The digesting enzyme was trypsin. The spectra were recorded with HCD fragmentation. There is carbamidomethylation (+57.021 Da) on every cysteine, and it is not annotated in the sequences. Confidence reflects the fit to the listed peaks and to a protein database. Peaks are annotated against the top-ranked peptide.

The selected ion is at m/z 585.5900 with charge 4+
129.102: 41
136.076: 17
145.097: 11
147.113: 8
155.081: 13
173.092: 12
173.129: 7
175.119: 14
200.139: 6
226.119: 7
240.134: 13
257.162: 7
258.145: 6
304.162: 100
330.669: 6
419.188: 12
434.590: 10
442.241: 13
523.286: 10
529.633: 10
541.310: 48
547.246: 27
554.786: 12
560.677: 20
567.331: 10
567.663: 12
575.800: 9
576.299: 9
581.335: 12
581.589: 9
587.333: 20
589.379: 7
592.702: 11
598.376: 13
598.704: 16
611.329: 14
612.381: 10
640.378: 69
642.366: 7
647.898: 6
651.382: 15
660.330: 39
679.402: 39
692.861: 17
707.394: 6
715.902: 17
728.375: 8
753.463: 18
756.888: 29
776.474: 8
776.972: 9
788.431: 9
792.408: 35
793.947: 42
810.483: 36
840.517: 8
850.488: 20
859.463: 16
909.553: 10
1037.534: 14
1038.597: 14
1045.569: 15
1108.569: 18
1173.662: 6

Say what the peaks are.
| m/z | ion |
|---|---|
| 175.119 | y1 |
| 200.139 | int. AK |
| 240.134 | int. EK-H2O |
| 258.145 | int. EK |
| 304.162 | y2 |
| 330.669 | y5²⁺ |
| 419.188 | y3 |
| 434.590 | y11³⁺ |
| 442.241 | b4 |
| 523.286 | y9²⁺ |
| 529.633 | y14³⁺ |
| 541.310 | b5 |
| 547.246 | y4 |
| 560.677 | b16³⁺ |
| 567.331 | y15³⁺ |
| 567.663 | y15³⁺+i |
| 581.335 | precursor-NH3⁴⁺ |
| 581.589 | precursor-NH3⁴⁺+i |
| 587.333 | y10²⁺ |
| 598.376 | b17³⁺ |
| 598.704 | b17³⁺+i |
| 612.381 | a6 |
| 640.378 | b6 |
| 647.898 | b12²⁺ |
| 651.382 | y11²⁺ |
| 660.330 | y5 |
| 679.402 | b19³⁺ |
| 707.394 | y12-NH3²⁺ |
| 715.902 | y12²⁺ |
| 753.463 | b7 |
| 788.431 | y6 |
| 793.947 | y14²⁺ |
| 810.483 | b8 |
| 840.517 | b16²⁺ |
| 850.488 | y15²⁺ |
| 859.463 | y7 |
| 909.553 | b9 |
| 1038.597 | b10 |
| 1045.569 | y9 |
| 1173.662 | y10 |

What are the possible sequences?
* GRDIVVLGVEKKSVAKLQDER - 99%

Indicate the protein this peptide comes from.
Proteasome subunit alpha type-7 (PSMA7, O14818), residues 37 to 57.